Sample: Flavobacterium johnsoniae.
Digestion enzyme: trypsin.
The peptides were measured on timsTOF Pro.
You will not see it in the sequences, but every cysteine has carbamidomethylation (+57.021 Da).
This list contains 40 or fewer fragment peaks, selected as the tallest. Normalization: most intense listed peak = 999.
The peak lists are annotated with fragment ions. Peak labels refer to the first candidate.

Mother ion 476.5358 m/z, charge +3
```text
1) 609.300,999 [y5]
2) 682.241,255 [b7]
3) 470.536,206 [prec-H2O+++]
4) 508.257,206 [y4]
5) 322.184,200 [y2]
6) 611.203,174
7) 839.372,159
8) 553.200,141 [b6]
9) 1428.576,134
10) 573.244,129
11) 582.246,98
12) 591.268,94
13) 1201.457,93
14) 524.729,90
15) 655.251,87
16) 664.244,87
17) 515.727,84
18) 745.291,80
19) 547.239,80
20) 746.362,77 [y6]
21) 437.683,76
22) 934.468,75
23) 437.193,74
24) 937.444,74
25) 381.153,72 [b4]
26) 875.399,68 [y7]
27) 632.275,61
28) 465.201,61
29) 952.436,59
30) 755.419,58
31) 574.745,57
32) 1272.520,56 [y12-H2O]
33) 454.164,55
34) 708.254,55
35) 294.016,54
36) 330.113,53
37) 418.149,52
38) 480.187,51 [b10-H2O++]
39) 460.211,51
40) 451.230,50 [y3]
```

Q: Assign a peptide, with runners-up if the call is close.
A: HAGN(deam)GDEHTGEFR
Confidence in the match: probable

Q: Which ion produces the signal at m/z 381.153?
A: m/z 381.153 = b4; the first 4 residues (HAGN), charge 1+.

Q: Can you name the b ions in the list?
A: b4, b6 and b7.

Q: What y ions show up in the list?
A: y2, y3, y4, y5, y6 and y7.